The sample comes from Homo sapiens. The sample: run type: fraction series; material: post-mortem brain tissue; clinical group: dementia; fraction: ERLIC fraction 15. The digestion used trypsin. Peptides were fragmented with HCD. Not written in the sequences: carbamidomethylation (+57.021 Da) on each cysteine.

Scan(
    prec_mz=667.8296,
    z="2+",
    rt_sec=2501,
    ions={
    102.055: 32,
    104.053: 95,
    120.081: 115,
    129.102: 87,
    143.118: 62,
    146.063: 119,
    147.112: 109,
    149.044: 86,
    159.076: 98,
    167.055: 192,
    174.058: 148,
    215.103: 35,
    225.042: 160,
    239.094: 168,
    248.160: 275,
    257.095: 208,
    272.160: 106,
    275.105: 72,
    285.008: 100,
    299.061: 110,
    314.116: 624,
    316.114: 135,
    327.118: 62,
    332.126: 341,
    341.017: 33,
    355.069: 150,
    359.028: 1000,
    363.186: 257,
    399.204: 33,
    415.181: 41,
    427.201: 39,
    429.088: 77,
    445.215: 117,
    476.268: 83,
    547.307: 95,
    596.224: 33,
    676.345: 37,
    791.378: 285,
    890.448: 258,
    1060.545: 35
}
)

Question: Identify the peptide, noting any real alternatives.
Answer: (+42.01)-MTGLVDEAIDTK (very high, 99%)

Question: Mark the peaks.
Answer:
y1: 147.11
y2: 248.16
y3: 363.19
y4: 476.27
y5: 547.31
y6: 676.35
y7: 791.38
y8: 890.45
y10: 1060.55
b1: 174.06
b2: 275.11
b3: 332.13
b4: 445.22
y1-18: 129.10
b2-18: 257.10
b3-18: 314.12
b4-18: 427.20
a1: 146.06
internal-TG: 159.08
internal-VD: 215.10
internal-TGL: 272.16
internal-DEA: 316.11
internal-VDEA: 415.18
immonium E: 102.06
immonium M: 104.05